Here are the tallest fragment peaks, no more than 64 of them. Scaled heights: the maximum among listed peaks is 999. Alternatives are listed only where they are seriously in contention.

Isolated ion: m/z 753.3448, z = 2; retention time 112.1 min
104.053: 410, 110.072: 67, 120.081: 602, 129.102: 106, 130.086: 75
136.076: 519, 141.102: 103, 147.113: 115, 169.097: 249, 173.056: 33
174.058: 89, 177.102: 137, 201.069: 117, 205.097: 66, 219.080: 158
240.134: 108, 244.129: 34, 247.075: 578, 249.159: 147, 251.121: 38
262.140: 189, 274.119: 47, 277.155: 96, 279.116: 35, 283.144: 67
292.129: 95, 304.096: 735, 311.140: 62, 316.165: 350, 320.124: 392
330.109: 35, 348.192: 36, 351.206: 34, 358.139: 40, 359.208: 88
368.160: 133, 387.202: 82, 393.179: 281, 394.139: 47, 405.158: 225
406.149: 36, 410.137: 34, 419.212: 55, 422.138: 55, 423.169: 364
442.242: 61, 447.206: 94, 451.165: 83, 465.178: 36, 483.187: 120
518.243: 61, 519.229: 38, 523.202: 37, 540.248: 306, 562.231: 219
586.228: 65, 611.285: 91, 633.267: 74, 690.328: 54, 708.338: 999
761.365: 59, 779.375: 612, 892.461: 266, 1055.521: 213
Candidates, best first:
  MDGFYIAPAFMDK (99%)
Molecular formula: C70H100N14O19S2; Intensity explained: 87%; Bonds covered: 11 of 12; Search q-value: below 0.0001; Neutral mass: 1504.675 Da
Interpreted peaks: 104.053: immonium M | 120.081: immonium F | 129.102: y1-H2O | 130.086: y1-NH3 | 136.076: immonium Y | 141.102: internal AP-CO | 147.113: y1 | 169.097: internal AP | 173.056: internal DG | 177.102: internal GF-CO | 205.097: internal GF | 219.080: a2 | 240.134: internal APA | 244.129: y2-H2O | 247.075: b2 | 249.159: internal YI-CO | 251.121: internal FM-CO | 262.140: y2 | 277.155: internal YI | 279.116: internal FM | 283.144: internal FY-CO | 304.096: b3 | 311.140: internal FY | 316.165: internal PAF | 320.124: internal DGF | 348.192: internal YIA | 368.160: internal GFY | 387.202: internal APAF | 393.179: y3 | 423.169: a4 | 447.206: internal PAFM | 451.165: b4 | 465.178: internal AFMD | 483.187: internal DGFY | 540.248: y4 | 562.231: internal PAFMD | 611.285: y5 | 690.328: y6-H2O | 708.338: y6 | 761.365: y7-H2O | 779.375: y7 | 892.461: y8 | 1055.521: y9

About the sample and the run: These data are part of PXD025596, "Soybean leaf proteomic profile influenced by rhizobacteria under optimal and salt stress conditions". The sample derives from Glycine max. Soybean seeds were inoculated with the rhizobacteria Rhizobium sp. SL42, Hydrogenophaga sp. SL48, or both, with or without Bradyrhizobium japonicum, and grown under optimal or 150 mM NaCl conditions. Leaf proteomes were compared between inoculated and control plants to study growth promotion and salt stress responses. Sample details: material: leaf; setting: growth chamber, vermiculite; time: 28 days after planting. Proteins were digested with trypsin. Instrument | Q Exactive HF.